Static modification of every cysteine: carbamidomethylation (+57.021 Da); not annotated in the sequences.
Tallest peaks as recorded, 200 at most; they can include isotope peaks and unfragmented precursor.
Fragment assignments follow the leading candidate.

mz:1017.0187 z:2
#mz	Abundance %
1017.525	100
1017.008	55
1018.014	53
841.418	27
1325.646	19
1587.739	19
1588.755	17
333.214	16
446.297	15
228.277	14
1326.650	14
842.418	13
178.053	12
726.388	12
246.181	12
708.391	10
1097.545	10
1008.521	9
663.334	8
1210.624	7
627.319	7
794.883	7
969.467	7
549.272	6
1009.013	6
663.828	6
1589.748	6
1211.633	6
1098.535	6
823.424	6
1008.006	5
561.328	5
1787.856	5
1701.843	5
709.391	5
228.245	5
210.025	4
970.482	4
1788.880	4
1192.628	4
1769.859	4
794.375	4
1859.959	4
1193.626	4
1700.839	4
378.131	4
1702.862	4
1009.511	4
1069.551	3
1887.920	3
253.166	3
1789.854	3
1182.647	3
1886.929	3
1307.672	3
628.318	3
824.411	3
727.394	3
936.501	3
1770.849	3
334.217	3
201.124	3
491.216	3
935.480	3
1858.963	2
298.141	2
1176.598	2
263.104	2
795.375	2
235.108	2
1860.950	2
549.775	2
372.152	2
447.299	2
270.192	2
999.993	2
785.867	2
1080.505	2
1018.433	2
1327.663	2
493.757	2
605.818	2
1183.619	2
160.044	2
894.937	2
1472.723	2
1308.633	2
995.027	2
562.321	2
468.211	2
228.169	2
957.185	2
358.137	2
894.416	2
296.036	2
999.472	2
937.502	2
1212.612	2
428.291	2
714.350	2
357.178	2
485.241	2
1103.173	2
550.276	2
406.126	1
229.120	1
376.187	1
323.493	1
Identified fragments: y2 +VK = 246.18; y3 +S = 333.21; y4 +L = 446.30; y5 +D = 561.33; y6 +F = 708.39; y7 +D = 823.42; y8 +L = 936.50; y10 +QQ = 1192.63; y11 +D = 1307.67; b2 +LR = 270.19; b5 +NNE = 627.32; b6 +V = 726.39; b7 +D = 841.42; b8 +Q = 969.47; b8(2+) = 485.24; b9 +Q = 1097.55; b9(2+) = 549.27; b10 +L = 1210.62; b10(2+) = 605.82; b11 +D = 1325.65; b11(2+) = 663.33; b12 +F = 1472.72; b13 +D = 1587.74; b13(2+) = 794.38; b14 +L = 1700.84; b15 +S = 1787.86; b15(2+) = 894.42; b16 +V = 1886.93; y2-H2O = 228.17; y4-H2O = 428.29; b2-NH3 = 253.17; b9-NH3 = 1080.51; b11-NH3 = 1308.63; b13-NH3(2+) = 785.87; b15-H2O = 1769.86; precursor-H2O(2+) = 1008.01; precursor-NH3(2+) = 1008.52; internal-LS = 201.12; internal-EV = 229.12; internal-DF-CO = 235.11; internal-DF = 263.10; internal-QLD = 357.18; internal-NNE = 358.14; internal-DQQ = 372.15; internal-LDF = 376.19; internal-DFD = 378.13; internal-LDFD = 491.22; y3 isotope = 334.22; y4 isotope = 447.30; b9(2+) isotope = 549.78; b9(2+) 2nd isotope = 550.28; b5 isotope = 628.32; y6 isotope = 709.39; b6 isotope = 727.39; b13(2+) isotope = 794.88; b7 isotope = 842.42; y8 isotope = 937.50; y10 isotope = 1193.63; b10 isotope = 1211.63; b11 isotope = 1326.65; b11 2nd isotope = 1327.66; b13 isotope = 1588.76; b13 2nd isotope = 1589.75; b14 isotope = 1701.84; b15-H2O isotope = 1770.85; b16 isotope = 1887.92
Peptide matches:
1. LRNNEVDQQLDFDLSVK: 99%
Chemical formula: C87H141N25O31; Monoisotopic mass: 2032.0225 Da; Neutral mass: 2032.023 Da

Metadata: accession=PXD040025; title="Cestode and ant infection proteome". The sample was taken from Temnothorax nylanderi. Digest: trypsin. MS instrument: Q Exactive HF | fragmentation: HCD.